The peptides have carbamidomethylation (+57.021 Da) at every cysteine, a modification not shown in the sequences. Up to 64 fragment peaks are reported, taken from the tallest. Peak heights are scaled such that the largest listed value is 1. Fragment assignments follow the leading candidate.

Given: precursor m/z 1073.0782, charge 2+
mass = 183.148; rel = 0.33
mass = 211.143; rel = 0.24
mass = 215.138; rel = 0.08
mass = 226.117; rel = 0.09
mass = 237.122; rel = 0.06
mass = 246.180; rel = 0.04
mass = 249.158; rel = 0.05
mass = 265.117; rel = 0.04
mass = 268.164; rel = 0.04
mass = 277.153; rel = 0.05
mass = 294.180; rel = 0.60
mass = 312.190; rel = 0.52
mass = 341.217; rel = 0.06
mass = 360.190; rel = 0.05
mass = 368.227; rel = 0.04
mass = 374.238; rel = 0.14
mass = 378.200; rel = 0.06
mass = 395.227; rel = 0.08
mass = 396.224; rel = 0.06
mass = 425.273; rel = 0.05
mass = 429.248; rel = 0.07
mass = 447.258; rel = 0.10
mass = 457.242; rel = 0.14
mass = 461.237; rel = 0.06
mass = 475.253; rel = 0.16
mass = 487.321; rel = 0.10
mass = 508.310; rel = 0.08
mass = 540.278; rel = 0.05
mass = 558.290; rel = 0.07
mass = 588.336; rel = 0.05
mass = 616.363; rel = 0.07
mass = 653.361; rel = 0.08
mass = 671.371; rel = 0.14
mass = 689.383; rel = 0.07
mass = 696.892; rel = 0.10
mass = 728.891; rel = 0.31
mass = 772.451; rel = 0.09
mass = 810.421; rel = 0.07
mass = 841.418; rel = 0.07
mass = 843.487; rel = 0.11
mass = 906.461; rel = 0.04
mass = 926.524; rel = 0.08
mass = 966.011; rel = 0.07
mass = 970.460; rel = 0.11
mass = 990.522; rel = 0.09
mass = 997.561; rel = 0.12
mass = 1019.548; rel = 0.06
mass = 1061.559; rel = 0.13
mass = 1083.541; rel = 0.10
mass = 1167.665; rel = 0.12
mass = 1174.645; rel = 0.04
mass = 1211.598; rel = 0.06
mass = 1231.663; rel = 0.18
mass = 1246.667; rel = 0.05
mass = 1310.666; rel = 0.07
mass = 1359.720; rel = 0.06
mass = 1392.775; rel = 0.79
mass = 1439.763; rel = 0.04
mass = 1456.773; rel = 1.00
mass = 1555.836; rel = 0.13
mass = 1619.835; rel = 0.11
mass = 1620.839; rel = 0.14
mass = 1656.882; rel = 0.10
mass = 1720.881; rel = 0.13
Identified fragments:
* 246.180 = y2 +VK
* 374.238 = y4 +GA
* 487.321 = y5 +I
* 616.363 = y6 +E
* 772.451 = y7 +K[Formyl]
* 843.487 = y8 +A
* 990.522 = y9 +M[Oxidation]
* 1061.559 = y10 +A
* 1174.645 = y11 +L
* 1231.663 = y12 +G
* 1359.720 = y13 +Q
* 1456.773 = y14 +P
* 728.891 = y14²⁺
* 1619.835 = y15 +Y
* 810.421 = y15²⁺
* 1720.881 = y16 +T
* 966.011 = y18²⁺ +PI
* 215.138 = b2 +LT
* 312.190 = b3 +P
* 425.273 = b4 +I
* 689.383 = b6 +TY
* 926.524 = y9-CH4SO
* 997.561 = y10-CH4SO
* 1167.665 = y12-CH4SO
* 1392.775 = y14-CH4SO
* 696.892 = y14-CH4SO²⁺
* 1555.836 = y15-CH4SO
* 1656.882 = y16-CH4SO
* 294.180 = b3-H2O
* 508.310 = b5-H2O
* 671.371 = b6-H2O
* 906.461 = b17-NH3²⁺
* 183.148 = int(PI-CO)
* 211.143 = int(PI)
* 226.117 = int(PQ)
* 237.122 = int(TY-CO)
* 265.117 = int(TY)
* 341.217 = int(IGAV)
* 360.190 = int(ITY-H2O)
* 378.200 = int(ITY)
* 396.224 = int(PQGL)
* 475.253 = int(PITY)
* 1620.839 = y15 M+1
Suggested sequence: LTPITYPQGLAM[Oxidation]AK[Formyl]EIGAVK
Estimated probability: 90%
PTMs: oxidation on M12 and formylation on K14
Monoisotopic mass: 2144.1551 Da
Explained intensity: 83%
Backbone bonds with an ion: 16 of 19
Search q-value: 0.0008
Source protein: Ras-related C3 botulinum toxin substrate 1 (Rac1, P63001)
Location: 134-153

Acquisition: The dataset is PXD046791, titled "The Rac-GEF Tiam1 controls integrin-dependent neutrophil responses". This one is from Mus musculus. Digestion of the proteins employed trypsin. Mass spectrometer: Orbitrap Fusion Lumos. Fragmentation method: HCD.